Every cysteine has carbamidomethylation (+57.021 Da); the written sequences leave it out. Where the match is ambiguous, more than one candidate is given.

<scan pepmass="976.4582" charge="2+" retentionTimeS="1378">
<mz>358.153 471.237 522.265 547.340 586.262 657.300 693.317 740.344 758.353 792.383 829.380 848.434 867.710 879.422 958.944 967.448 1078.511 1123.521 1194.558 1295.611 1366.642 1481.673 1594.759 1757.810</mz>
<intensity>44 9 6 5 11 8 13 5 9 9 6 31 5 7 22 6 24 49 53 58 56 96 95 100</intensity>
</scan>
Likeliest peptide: GHYLN(deam)ATAGTCEEMIKR
Confidence in the match: uncertain
Other contenders: GHYLN(deam)ATAGTCEEMLKR, uncertain
Precursor neutral mass: 1950.902 Da
What each peak is (best match):
y15 1757.810
y13 1481.673
y14 1594.759
y11 1295.611
y12 1366.642
y10 1194.558
y9 1123.521
b3 358.153
b5 586.262
b4 471.237
b7 758.353
b6 657.300
y15^2 879.422
b8 829.380
parent-H2O^2 967.448
y4 547.340
b7-H2O 740.344

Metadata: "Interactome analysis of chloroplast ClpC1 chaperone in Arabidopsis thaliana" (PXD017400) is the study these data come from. Species sampled: Arabidopsis thaliana. Sample details: material: rosette leaf, StrepTactin affinity eluate. Proteins were digested with trypsin. Instrument for these spectra: Q Exactive.